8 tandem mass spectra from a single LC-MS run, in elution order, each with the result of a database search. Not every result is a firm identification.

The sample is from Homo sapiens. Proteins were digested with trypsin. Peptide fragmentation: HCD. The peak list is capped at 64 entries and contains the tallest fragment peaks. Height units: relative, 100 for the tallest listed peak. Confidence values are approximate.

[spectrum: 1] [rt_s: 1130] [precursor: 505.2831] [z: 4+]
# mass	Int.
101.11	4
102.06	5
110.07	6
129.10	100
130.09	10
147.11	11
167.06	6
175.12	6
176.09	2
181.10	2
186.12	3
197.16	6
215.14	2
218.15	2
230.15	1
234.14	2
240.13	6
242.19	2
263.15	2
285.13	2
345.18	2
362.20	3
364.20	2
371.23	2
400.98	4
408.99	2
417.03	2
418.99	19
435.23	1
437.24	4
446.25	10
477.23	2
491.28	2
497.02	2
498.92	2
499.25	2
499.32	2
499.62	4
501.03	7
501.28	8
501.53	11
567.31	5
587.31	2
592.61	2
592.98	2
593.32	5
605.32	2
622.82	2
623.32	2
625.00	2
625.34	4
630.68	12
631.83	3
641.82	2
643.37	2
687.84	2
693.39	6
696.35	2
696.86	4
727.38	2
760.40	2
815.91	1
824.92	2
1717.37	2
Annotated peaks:
| m/z | ion |
|---|---|
| 101.11 | a1 |
| 102.06 | immonium E |
| 129.10 | y1-18 |
| 130.09 | y1-17 |
| 147.11 | y1 |
| 234.14 | y2 |
| 242.19 | b2 |
| 345.18 | y3-17 |
| 362.20 | y3 |
| 371.23 | internal-LKE |
| 437.24 | y8-18^2 |
| 446.25 | y8^2 |
| 477.23 | y4 |
| 491.28 | b8-17^2 |
| 499.32 | b4 |
| 501.03 | prec-17^4 |
| 501.28 | prec-17^4 iso1 |
| 501.53 | prec-17^4 iso2 |
| 567.31 | y10^2 |
| 587.31 | y5-18 |
| 592.98 | y15^3 |
| 593.32 | y15^3 iso1 |
| 605.32 | y5 |
| 622.82 | y11-18^2 |
| 623.32 | y11-17^2 |
| 630.68 | y16^3 |
| 631.83 | y11^2 |
| 687.84 | y12-17^2 |
| 696.35 | y12^2 |
| 760.40 | y13^2 |
| 815.91 | y14-18^2 |
| 824.92 | y14^2 |
Potential peptides: {"KLKEKEELETGKKDQSK": "99%"}
Cleavages seen: 13 of 16 | Protein: Eukaryotic translation initiation factor 5B (EIF5B, O60841) | Location: 252-268

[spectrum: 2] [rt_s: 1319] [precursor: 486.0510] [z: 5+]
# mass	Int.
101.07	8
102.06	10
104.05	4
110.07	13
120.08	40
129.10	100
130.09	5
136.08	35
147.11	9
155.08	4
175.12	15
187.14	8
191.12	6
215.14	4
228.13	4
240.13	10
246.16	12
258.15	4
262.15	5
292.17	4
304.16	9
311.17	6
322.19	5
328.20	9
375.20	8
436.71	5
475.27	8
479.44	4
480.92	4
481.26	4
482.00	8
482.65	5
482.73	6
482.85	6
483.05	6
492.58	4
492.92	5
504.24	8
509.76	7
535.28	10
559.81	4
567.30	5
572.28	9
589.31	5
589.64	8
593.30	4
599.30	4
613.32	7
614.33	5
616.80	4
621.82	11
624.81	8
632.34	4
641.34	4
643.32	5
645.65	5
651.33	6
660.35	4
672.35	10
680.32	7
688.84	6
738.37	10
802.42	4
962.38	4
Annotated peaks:
| m/z | ion |
|---|---|
| 101.07 | immonium Q |
| 102.06 | immonium E |
| 120.08 | b2-18^2 |
| 136.08 | immonium Y |
| 175.12 | y1 |
| 228.13 | internal-VQ |
| 240.13 | b2-17 |
| 246.16 | y2 |
| 258.15 | internal-EK |
| 292.17 | internal-YK |
| 311.17 | b3-17 |
| 328.20 | b3 |
| 375.20 | y3 |
| 436.71 | y7-18^2 |
| 475.27 | b4 |
| 482.65 | prec-17^5 |
| 482.85 | prec-17^5 iso1 |
| 483.05 | prec-17^5 iso2 |
| 492.58 | y12^3 |
| 492.92 | y12^3 iso1 |
| 504.24 | y4 |
| 509.76 | y8^2 |
| 535.28 | y13^3 |
| 572.28 | b5-17 |
| 589.31 | b5 |
| 589.64 | y14^3 |
| 613.32 | y15^3 |
| 614.33 | y5-18 |
| 624.81 | y10^2 |
| 632.34 | y5 |
| 643.32 | b6-17 |
| 651.33 | y16^3 |
| 660.35 | b6 |
| 680.32 | y11-17^2 |
| 688.84 | y11^2 |
| 738.37 | y12^2 |
| 802.42 | y13^2 |
Potential peptides: {"KQAFNAYKVQTEKEEKEEAR": "99%"}
Cleavages seen: 14 of 19 | Protein: Pre-mRNA-processing factor 40 homolog A (PRPF40A, O75400) | Location: 438-457

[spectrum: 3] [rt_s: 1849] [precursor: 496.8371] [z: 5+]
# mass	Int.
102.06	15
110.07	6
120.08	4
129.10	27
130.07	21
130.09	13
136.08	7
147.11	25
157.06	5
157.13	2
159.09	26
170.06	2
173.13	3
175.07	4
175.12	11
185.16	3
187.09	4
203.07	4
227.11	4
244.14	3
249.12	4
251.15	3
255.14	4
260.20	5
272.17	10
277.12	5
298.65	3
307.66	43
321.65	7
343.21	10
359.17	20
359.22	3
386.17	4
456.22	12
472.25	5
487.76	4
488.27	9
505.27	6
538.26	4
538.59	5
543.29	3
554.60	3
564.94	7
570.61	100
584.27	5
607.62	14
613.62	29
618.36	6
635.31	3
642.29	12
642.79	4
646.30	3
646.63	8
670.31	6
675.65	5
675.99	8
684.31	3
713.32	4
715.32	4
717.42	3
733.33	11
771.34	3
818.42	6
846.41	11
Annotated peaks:
| m/z | ion |
|---|---|
| 102.06 | immonium E |
| 159.09 | immonium W |
| 175.12 | y1 |
| 227.11 | b2-17 |
| 244.14 | b2 |
| 255.14 | y2-17 |
| 272.17 | y2 |
| 321.65 | b5^2 |
| 343.21 | y3 |
| 359.17 | b3 |
| 386.17 | b6^2 |
| 456.22 | b4 |
| 472.25 | y4 |
| 538.26 | y14^3 |
| 538.59 | y14^3 iso1 |
| 543.29 | y5 |
| 570.61 | y15^3 |
| 613.62 | y16^3 |
| 642.29 | b5 |
| 646.63 | b16^3 |
| 670.31 | b17^3 |
| 675.65 | y17^3 |
| 675.99 | y17^3 iso1 |
| 713.32 | b18^3 |
| 771.34 | b6 |
| 846.41 | y15-18^2 |
Potential peptides: {"SRDPWEPPREGREESEAEAPR": "99%"}
Cleavages seen: 11 of 20 | Protein: Nestin (NES, P48681) | Location: 1161-1181

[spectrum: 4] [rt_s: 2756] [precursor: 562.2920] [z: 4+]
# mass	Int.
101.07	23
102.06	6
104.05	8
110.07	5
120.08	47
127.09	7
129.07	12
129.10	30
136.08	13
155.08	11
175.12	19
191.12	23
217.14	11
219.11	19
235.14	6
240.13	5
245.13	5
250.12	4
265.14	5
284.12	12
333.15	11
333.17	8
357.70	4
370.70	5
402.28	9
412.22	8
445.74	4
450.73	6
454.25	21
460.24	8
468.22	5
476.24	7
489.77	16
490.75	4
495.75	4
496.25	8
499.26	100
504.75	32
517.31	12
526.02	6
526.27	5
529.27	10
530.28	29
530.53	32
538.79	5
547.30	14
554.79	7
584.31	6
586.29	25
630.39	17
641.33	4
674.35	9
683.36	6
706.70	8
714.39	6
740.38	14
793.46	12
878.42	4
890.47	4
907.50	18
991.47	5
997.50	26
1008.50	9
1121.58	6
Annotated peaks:
| m/z | ion |
|---|---|
| 101.07 | a2 |
| 102.06 | immonium E |
| 120.08 | immonium F |
| 127.09 | internal-PG-28 |
| 129.07 | b2 |
| 155.08 | internal-PG |
| 175.12 | y1 |
| 265.14 | y5^2 |
| 284.12 | internal-PGE |
| 333.17 | y10^3 |
| 357.70 | y7^2 |
| 370.70 | b8^2 |
| 412.22 | internal-PGEK |
| 450.73 | y9^2 |
| 460.24 | y14^3 |
| 499.26 | y10^2 |
| 529.27 | y5 |
| 530.28 | y22^4 |
| 530.53 | y22^4 iso1 |
| 584.31 | y12^2 |
| 586.29 | y6 |
| 641.33 | y13^2 |
| 674.35 | y21^3 |
| 706.70 | y22^3 |
| 714.39 | y7 |
| 740.38 | b8 |
| 997.50 | y10 |
Potential peptides: {"GAPGFRGPAGPNGIPGEKGPAGER": "99%"}
Cleavages seen: 12 of 23 | Protein: Collagen alpha-1(III) chain (COL3A1, P02461) | Location: 486-509

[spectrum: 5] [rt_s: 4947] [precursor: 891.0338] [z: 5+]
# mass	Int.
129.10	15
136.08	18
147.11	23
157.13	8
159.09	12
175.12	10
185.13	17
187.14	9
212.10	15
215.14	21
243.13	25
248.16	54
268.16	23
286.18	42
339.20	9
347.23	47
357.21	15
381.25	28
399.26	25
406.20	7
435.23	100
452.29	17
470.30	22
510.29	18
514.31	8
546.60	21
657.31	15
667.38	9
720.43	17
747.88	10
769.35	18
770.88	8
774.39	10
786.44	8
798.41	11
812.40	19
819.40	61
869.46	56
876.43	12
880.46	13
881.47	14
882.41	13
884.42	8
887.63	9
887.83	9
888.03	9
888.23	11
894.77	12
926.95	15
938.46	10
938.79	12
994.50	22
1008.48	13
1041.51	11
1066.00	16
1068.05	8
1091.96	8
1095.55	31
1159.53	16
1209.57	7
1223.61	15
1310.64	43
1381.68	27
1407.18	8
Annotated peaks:
| m/z | ion |
|---|---|
| 136.08 | immonium Y |
| 159.09 | immonium W |
| 175.12 | y1 |
| 215.14 | a2 |
| 243.13 | b2 |
| 406.20 | b3 |
| 435.23 | y8^2 |
| 514.31 | y4 |
| 546.60 | y16^3 |
| 657.31 | y13^2 |
| 770.88 | y15^2 |
| 812.40 | b20^3 |
| 819.40 | y16^2 |
| 869.46 | y8 |
| 876.43 | y17^2 |
| 926.95 | y18^2 |
| 938.46 | b23^3 |
| 1008.48 | y19^2 |
| 1041.51 | y10 |
| 1066.00 | y20^2 |
| 1209.57 | y22^2 |
| 1407.18 | b23^2 |
Potential peptides: {"IEYAKPTRLNVFKNDQDTWDYTNPNLSGQGDPGSNPNKR at M+1": "35%", "IEYAKPTRLNVFKN[Deamidated]DQDTWDYTNPNLSGQGDPGSNPNKR": "25%", "IEYAKPTRLN[Deamidated]VFKNDQDTWDYTNPNLSGQGDPGSNPNKR": "15%", "IEYAKPTRLNVFKNDQ[Deamidated]DTWDYTNPNLSGQGDPGSNPNKR": "10%"}
Protein: Heterogeneous nuclear ribonucleoprotein L (HNRNPL, P14866) | Location: 265-303

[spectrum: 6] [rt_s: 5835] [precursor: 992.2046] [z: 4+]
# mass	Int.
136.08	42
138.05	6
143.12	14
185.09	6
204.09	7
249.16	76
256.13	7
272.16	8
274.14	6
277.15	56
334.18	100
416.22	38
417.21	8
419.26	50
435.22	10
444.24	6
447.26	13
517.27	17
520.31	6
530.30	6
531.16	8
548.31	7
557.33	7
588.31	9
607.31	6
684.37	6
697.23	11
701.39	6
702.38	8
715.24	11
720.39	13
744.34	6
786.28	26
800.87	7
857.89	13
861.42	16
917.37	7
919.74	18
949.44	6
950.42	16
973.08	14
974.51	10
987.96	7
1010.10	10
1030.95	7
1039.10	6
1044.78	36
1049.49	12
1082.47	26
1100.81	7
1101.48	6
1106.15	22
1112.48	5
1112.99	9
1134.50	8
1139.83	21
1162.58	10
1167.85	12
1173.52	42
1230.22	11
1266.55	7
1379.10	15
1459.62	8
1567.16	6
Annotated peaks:
| m/z | ion |
|---|---|
| 136.08 | immonium Y |
| 249.16 | a2 |
| 256.13 | internal-TPG |
| 272.16 | internal-GIT |
| 274.14 | internal-TTA |
| 277.15 | b2 |
| 334.18 | b3 |
| 416.22 | y4 |
| 419.26 | a4 |
| 435.22 | internal-YGIT |
| 447.26 | b4 |
| 517.27 | y5 |
| 520.31 | a5 |
| 530.30 | b5-18 |
| 548.31 | b5 |
| 588.31 | y6 |
| 684.37 | y7-17 |
| 701.39 | y7 |
| 702.38 | b7-18 |
| 720.39 | b7 |
| 800.87 | y15^2 |
| 857.89 | y16^2 |
| 861.42 | y8 |
| 919.74 | y25^3 |
| 973.08 | y26^3 |
| 974.51 | y9 |
| 1030.95 | y19^2 |
| 1044.78 | y28^3 |
| 1082.47 | y29^3 |
| 1106.15 | y30^3 |
| 1112.48 | y20^2 |
| 1112.99 | y20^2 iso1 |
| 1139.83 | y31^3 |
| 1173.52 | y32^3 |
| 1230.22 | y34^3 |
| 1266.55 | y23^2 |
| 1379.10 | y25^2 |
Potential peptides: {"LYGITTALSQC[Carbamidomethyl]PQGHNYC[Carbamidomethyl]SVNNGGC[Carbamidomethyl]THLC[Carbamidomethyl]LATPGSR at M+1": "85%"}
Cleavages seen: 20 of 35 | Protein: Nidogen-1 (NID1, P14543) | Location: 1195-1230

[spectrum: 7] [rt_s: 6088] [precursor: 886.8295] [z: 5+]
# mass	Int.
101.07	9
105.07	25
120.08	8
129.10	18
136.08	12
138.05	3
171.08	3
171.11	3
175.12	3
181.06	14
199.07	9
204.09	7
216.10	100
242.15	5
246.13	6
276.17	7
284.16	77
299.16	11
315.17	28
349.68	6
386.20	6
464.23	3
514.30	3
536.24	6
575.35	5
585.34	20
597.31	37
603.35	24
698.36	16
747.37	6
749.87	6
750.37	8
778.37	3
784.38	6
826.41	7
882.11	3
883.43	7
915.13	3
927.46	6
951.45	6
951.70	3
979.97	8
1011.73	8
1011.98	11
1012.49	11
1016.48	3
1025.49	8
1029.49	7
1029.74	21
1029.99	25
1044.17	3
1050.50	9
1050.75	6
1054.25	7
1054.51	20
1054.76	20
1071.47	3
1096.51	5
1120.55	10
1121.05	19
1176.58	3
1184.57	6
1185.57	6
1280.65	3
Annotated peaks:
| m/z | ion |
|---|---|
| 101.07 | immonium Q |
| 120.08 | immonium F |
| 175.12 | y1 |
| 199.07 | b2-17 |
| 216.10 | b2 |
| 299.16 | y5^2 |
| 315.17 | b3 |
| 349.68 | y6^2 |
| 386.20 | b4 |
| 464.23 | y8^2 |
| 597.31 | y5 |
| 698.36 | y6 |
| 747.37 | y19^3 |
| 778.37 | y13^2 |
| 826.41 | y7 |
| 927.46 | y8 |
| 1120.55 | y19^2 |
| 1121.05 | y19^2 iso1 |
| 1184.57 | y10 |
| 1185.57 | y10 iso1 |
Potential peptides: {"SQVAELNDDDKDDEIVFKQPISC[Carbamidomethyl]VKEEIQETQTPTHSR at M+1": "90%"}
Cleavages seen: 11 of 37 | Protein: MKI67 FHA domain-interacting nucleolar phosphoprotein (NIFK, Q9BYG3) | Location: 247-284

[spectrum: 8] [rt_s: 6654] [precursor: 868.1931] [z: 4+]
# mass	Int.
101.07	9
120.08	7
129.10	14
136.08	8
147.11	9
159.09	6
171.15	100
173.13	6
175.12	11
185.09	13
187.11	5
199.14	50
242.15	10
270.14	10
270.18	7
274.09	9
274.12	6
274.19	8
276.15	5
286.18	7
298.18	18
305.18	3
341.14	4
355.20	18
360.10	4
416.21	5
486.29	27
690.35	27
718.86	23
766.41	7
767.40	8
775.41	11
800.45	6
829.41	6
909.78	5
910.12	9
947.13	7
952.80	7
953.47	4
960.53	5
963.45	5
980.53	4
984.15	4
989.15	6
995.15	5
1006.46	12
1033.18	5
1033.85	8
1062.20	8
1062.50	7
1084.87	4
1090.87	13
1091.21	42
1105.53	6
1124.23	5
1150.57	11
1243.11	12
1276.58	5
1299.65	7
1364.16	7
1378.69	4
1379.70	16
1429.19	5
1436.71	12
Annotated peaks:
| m/z | ion |
|---|---|
| 101.07 | immonium Q |
| 129.10 | y1-18 |
| 147.11 | y1 |
| 159.09 | immonium W |
| 171.15 | a2 |
| 199.14 | b2 |
| 276.15 | y2 |
| 286.18 | b3 |
| 355.20 | b4-18 |
| 416.21 | internal-SSLQ |
| 486.29 | b5 |
| 800.45 | y7 |
| 909.78 | y22^3 |
| 910.12 | y22^3 iso1 |
| 995.15 | b25^3 |
| 1090.87 | y27^3 |
| 1091.21 | y27^3 iso1 |
| 1243.11 | y20^2 |
| 1299.65 | b11 |
| 1364.16 | y22^2 |
| 1378.69 | b23^2 |
Potential peptides: {"VVSSLQQEIWEEEDLNRKEIQDSQVPLEK at M+1": "80%", "VVSSLQ[Deamidated]QEIWEEEDLNRKEIQDSQVPLEK": "5%"}
Protein: Nestin (NES, P48681) | Location: 515-543